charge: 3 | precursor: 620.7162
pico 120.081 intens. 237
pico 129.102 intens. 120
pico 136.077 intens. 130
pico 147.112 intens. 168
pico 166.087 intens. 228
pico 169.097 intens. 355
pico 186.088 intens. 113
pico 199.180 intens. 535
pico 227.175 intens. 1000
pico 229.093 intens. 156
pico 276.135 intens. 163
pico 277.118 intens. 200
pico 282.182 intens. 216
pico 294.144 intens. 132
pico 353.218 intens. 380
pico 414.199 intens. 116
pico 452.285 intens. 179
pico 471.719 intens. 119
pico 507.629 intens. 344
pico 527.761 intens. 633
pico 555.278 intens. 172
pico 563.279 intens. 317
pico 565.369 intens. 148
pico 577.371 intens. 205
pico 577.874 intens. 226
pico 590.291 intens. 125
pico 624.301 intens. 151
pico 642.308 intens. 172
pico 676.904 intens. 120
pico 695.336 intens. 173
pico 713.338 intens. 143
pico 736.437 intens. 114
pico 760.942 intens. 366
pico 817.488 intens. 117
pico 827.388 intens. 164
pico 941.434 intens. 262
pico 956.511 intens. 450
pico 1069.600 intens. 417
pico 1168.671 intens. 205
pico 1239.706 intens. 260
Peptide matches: {"LLIPAIAVLGNTHTVSIK": "90%"}
Mods: none
Formula: C86H150N22O23
Calculated mass: 1859.1244 Da
Explained intensity: 51%
Backbone bonds with an ion: 8 of 17
Source protein: GPI inositol-deacylase (Pgap1, Q765A7)
Location: 858-875
Observed mass: 1859.127 Da
Peptide ends: one end was not made by the enzyme
Residues the ladder does not order: P4-A5, G10-I17
What each peak is:
m/z 147.112: y1
m/z 956.511: y9
m/z 1069.600: y10
m/z 1168.671: y11
m/z 1239.706: y12
m/z 676.904: y13++
m/z 760.942: y15++
m/z 507.629: y15+++
m/z 817.488: y16++
m/z 227.175: b2
m/z 129.102: y1-H2O
m/z 199.180: a2
m/z 282.182: internal-IPA
m/z 353.218: internal-PAIA
m/z 452.285: internal-PAIAV
m/z 565.369: internal-PAIAVL

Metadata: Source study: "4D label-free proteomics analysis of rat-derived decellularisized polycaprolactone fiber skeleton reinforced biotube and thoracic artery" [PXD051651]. This sample is of Rattus norvegicus origin. Decellularized scaffolds trypsin-digested; peptides separated on EASY-nLC 1000 nano-UHPLC, NSI ionization, analysed label-free (4D) on Orbitrap Exploris 480. Experimental condition: material: decellularized polycaprolactone fiber reinforced biotube. Digest: trypsin. Tandem mass spectra were obtained by HCD.